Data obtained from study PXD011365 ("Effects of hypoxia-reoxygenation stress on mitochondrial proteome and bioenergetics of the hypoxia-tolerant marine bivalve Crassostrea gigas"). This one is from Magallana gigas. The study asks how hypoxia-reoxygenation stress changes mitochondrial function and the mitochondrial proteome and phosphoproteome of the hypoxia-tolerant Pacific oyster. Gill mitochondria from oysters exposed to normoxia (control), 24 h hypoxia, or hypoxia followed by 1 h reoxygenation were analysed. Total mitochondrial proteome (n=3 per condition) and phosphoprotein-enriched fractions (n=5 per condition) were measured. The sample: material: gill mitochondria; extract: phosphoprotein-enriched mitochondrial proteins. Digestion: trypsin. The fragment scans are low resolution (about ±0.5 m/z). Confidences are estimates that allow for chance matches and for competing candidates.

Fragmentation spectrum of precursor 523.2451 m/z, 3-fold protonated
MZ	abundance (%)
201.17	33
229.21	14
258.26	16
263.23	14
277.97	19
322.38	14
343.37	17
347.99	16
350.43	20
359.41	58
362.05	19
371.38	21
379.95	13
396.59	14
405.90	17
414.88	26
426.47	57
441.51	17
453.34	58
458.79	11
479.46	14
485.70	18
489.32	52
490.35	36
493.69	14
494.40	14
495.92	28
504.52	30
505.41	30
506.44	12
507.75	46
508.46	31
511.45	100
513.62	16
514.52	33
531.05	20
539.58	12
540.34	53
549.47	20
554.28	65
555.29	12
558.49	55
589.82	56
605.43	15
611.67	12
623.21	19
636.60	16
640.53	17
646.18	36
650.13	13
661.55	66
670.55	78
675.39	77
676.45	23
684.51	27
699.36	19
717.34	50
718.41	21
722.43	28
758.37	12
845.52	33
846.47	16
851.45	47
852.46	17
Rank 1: DIVHSGLEYTMM(+15.99)R [70%] / DIVHSGLEYTM(+15.99)MR [25%]
The fragments leave the site open.
Measured neutral mass: 1566.713 Da
Identified fragments, assuming the first: [(453.34, "y3"), (554.28, "y4"), (717.34, "y5"), (359.41, "y5++"), (670.55, "y11++"), (229.21, "b2"), (722.43, "b7"), (362.05, "b7++"), (851.45, "b8"), (426.47, "b8++"), (507.75, "b9++"), (558.49, "b10++"), (699.36, "y5-H2O"), (549.47, "b10-H2O++"), (201.17, "a2"), (555.29, "y4 iso1"), (718.41, "y5 iso1"), (852.46, "b8 iso1")]